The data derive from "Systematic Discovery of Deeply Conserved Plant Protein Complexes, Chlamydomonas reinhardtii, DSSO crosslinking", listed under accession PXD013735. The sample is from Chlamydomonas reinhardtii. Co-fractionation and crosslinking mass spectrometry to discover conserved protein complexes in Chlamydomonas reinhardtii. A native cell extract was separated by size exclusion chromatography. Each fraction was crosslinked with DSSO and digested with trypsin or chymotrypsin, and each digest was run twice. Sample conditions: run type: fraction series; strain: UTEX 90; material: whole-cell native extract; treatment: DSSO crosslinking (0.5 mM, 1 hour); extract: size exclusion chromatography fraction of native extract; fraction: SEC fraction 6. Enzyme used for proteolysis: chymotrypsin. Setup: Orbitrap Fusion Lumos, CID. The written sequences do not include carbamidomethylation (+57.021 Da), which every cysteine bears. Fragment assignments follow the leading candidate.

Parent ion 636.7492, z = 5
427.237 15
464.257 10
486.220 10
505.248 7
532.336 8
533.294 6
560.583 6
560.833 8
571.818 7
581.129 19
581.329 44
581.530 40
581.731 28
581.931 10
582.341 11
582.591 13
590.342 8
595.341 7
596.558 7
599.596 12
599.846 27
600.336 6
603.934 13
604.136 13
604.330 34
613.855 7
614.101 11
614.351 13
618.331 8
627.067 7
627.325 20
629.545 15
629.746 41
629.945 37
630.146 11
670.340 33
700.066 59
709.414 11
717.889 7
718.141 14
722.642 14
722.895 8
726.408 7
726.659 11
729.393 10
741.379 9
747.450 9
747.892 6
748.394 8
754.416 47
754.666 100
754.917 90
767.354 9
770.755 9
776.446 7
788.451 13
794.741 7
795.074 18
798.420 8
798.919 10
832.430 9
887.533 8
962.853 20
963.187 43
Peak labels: 767.354 -> y7; 427.237 -> b8 2+; 709.414 -> b20 3+; 962.853 -> b28 3+; 963.187 -> b28 3+ M+1
Shortlist:
#1 FGVKANHVPVIAQLRPGIVELSSGADTEKF, probability 0.50